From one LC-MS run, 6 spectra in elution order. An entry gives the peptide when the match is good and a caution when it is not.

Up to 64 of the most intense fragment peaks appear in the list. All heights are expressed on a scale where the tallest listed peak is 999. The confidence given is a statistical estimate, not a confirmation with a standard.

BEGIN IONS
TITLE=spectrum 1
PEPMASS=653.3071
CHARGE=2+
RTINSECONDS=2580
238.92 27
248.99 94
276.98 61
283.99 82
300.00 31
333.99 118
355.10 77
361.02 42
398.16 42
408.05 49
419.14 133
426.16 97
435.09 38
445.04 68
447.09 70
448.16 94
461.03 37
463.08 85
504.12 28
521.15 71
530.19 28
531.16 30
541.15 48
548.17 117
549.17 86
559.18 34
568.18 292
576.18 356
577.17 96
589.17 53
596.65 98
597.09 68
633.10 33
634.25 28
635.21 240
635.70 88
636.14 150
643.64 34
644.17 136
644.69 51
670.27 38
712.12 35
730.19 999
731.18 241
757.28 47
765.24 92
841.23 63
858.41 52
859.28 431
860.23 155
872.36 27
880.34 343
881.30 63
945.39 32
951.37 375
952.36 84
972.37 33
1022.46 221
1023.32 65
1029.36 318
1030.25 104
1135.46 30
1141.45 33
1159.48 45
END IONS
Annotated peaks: 248.99: a2, 276.98: b2, 333.99: b3, 419.14: a4, 447.09: b4, 461.03: y4, 548.17: a5, 576.18: b5 or y5, 596.65: y11++, 633.10: y6, 644.17: p-H2O++, 730.19: y7, 731.18: y7 isotope, 841.23: y8-H2O, 859.28: y8, 860.23: y8 isotope, 972.37: y9, 1029.36: y10, 1030.25: y10 isotope
Assignment: IYGIEPGN[Deamidated]DGNR - doubtful, 20% / IYGIEPGNDGN[Deamidated]R - doubtful, 15%
Positional isomers that this scan does not fully resolve.

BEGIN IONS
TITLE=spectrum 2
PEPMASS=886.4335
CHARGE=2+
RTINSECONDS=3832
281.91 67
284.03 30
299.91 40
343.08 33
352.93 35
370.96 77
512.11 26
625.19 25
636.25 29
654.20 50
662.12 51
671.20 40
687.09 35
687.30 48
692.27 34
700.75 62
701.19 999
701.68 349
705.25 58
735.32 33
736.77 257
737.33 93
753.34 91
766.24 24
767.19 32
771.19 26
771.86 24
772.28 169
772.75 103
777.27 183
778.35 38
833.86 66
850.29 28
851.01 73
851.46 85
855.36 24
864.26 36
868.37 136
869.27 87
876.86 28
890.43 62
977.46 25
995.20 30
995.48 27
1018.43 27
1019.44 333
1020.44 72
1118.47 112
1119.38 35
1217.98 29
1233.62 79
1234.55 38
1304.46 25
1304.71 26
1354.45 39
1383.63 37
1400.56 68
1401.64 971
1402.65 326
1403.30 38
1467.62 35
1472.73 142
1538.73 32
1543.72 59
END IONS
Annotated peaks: 343.08: a4, 636.25: b7-H2O, 654.20: b7, 701.19: y13++, 735.32: b8-H2O, 736.77: y14++, 753.34: b8, 772.28: y15++, 777.27: y7, 778.35: y7 isotope, 890.43: y8, 977.46: b10-H2O, 995.48: b10, 1019.44: y9, 1020.44: y9 isotope, 1118.47: y10, 1119.38: y10 isotope, 1233.62: y11, 1234.55: y11 isotope, 1304.71: y12, 1354.45: b13, 1383.63: y13-H2O, 1401.64: y13, 1402.65: y13 isotope, 1467.62: b14, 1472.73: y14, 1538.73: b15, 1543.72: y15
Assignment: EVAAPADVEIN[Deamidated]DELASK - confident, 98%
Formula: C75H122N18O31 | Monoisotopic mass: 1770.8523 Da | Matched intensity: 68% | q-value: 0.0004 | Stretches of unproven order: E1-V2, N11-E13, S16-K17

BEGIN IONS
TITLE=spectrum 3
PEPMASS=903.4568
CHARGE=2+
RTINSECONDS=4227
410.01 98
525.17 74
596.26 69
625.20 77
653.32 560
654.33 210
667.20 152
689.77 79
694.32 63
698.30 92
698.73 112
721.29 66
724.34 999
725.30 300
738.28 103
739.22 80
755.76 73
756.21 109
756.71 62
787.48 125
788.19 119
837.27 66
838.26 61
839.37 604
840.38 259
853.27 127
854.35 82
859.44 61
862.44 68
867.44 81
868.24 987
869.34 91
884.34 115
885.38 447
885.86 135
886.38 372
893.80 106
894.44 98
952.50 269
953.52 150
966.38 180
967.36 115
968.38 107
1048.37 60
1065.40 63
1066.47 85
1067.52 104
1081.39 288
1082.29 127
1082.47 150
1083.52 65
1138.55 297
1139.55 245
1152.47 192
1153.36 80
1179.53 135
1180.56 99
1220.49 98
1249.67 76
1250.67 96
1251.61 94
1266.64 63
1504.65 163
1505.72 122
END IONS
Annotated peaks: 410.01: b3, 653.32: y6, 654.33: y6 isotope, 667.20: b5, 698.30: y12++, 724.34: y7, 725.30: y7 isotope, 755.76: y13++, 839.37: y8, 840.38: y8 isotope, 853.27: b6, 854.35: b6 isotope, 893.80: p-H2O++, 952.50: y9, 953.52: y9 isotope, 966.38: b7, 967.36: b7 isotope, 1081.39: b8, 1082.29: b8 isotope, 1138.55: y10, 1139.55: y10 isotope, 1152.47: b9, 1153.36: b9 isotope, 1266.64: y11, 1504.65: b12, 1505.72: b12 isotope
Assignment: FFDEQWIDAPVRPGK via the M+1 peak - confident, 99%
Formula: C85H121N21O23 | Monoisotopic mass: 1803.8944 Da | Matched intensity: 55% | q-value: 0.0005 | Stretches of unproven order: P10-R12, P13-K15

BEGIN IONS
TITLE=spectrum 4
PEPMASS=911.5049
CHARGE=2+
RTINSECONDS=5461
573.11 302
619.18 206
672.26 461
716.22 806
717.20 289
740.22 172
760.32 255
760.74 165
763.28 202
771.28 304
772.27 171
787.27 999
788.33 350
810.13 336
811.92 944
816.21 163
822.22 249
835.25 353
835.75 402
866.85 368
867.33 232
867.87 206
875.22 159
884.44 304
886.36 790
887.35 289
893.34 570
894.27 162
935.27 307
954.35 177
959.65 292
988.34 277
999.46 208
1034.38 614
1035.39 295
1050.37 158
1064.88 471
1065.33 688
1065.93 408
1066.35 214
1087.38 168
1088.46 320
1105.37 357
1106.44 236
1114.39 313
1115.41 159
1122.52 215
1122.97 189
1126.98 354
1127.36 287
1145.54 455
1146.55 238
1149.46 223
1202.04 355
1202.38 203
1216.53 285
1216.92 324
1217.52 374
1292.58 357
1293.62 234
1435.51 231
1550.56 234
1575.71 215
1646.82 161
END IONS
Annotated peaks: 573.11: y5, 672.26: y6, 771.28: y7, 867.33: y8-NH3, 884.44: y8, 1050.37: b11, 1088.46: y10, 1145.54: y11, 1146.55: y11 isotope, 1149.46: b12, 1292.58: y12, 1293.62: y12 isotope, 1575.71: b16, 1646.82: b17
Assignment: AIATTAFGGFLVVQQAAR via the M+1 peak - confident, 99%
Formula: C83H133N23O23 | Monoisotopic mass: 1819.9945 Da | Matched intensity: 19% | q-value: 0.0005 | Stretches of unproven order: A1-A6, G9-F10, Q14-A16

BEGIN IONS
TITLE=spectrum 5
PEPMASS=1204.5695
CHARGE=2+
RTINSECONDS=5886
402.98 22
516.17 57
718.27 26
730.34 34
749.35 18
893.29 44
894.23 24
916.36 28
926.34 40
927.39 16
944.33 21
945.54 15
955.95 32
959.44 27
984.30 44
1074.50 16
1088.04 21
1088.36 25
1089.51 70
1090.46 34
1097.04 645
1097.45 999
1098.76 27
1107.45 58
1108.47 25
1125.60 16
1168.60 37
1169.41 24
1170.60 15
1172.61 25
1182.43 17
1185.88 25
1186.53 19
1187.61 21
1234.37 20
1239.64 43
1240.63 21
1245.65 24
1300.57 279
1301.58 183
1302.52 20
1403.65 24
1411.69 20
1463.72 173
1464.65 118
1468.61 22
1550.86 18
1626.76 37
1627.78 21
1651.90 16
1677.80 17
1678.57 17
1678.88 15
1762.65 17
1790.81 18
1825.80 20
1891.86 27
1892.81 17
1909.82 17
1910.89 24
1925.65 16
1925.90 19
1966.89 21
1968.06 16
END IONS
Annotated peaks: 516.17: y4, 718.27: y6, 916.36: a8, 926.34: b8-H2O, 927.39: b8-H2O isotope, 944.33: b8, 959.44: y8, 1074.50: y9, 1088.04: y18-H2O++, 1089.51: b9-H2O, 1097.45: y18++, 1107.45: b9, 1108.47: b9 isotope, 1300.57: y11, 1301.58: y11 isotope, 1463.72: y12, 1464.65: y12 isotope, 1626.76: y13, 1627.78: y13 isotope, 1966.89: y16, 1968.06: y16 isotope
Assignment: TLPEGPWYYPEDQISDLPMR via the M+1 peak - confident, 99%
Formula: C110H159N25O34S | Monoisotopic mass: 2406.1202 Da | Matched intensity: 58% | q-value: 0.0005 | Stretches of unproven order: T1-L2, P3-E4, G5-W7, P10-E11, Q13-I14, S15-D16, L17-R20

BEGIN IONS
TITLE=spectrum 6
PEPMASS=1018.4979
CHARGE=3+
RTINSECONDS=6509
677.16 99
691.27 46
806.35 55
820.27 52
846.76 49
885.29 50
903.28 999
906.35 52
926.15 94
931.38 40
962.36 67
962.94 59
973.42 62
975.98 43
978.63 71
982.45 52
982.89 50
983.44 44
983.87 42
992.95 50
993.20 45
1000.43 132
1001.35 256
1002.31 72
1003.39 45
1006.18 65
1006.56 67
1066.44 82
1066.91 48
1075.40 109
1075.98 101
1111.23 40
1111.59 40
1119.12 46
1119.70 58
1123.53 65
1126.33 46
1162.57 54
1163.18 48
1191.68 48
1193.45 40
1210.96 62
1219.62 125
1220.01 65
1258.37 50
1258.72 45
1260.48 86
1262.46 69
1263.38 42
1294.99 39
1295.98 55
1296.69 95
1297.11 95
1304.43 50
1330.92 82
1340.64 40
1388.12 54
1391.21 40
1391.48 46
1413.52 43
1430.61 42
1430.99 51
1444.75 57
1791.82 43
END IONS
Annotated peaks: 691.27: y7, 820.27: y8, 903.28: b10, 973.42: y19++, 1066.44: y21-H2O++, 1075.40: y21++, 1260.48: b26++, 1262.46: y13, 1263.38: y13 isotope, 1330.92: b28-H2O++ or y27-H2O++
Assignment: GAVFADAGTLFGNDVELLGADQAEGTSASLR via the M+1 peak - tentative, 60%

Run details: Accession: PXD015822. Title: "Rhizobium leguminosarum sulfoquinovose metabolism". The biological source of the sample is Rhizobium cf. leguminosarum. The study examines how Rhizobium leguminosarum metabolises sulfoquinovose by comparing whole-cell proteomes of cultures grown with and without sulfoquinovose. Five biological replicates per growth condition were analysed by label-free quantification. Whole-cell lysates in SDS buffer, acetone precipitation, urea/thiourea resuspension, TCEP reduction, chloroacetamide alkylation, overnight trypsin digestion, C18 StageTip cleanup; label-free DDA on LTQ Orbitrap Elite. Sample details: material: whole cell lysate; treatment: sulfoquinovose. Proteins were digested with trypsin. Mass spectrometer LTQ Orbitrap Elite, fragmentation CID. The fragment scans are low resolution (about ±0.5 m/z).